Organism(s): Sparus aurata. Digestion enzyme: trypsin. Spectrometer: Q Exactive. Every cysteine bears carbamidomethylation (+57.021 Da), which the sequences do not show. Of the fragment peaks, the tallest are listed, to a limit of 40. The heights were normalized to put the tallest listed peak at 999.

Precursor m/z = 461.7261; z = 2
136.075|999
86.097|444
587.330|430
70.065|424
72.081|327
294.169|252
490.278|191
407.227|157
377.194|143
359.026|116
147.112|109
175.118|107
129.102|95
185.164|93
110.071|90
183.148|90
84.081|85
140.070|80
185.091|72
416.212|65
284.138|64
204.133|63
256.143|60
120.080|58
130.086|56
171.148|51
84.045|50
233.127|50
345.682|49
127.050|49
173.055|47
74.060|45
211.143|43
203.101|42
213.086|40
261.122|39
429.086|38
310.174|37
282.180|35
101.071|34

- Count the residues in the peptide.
  8 residues.

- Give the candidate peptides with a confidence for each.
  GDYPLAMR (99%)

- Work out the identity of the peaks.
  175.118 = y1 +R, 377.194 = y3 +AM, 490.278 = y4 +L, 587.330 = y5 +P, 294.169 = y5(2+), 173.055 = b2 +GD, 183.148 = internal PL-28, 211.143 = internal PL, 233.127 = internal YP-28, 261.122 = internal YP, 282.180 = internal PLA, 70.065 = imm(P), 86.097 = imm(L/I), 136.075 = imm(Y)

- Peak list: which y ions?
  y1, y3, y4 and y5.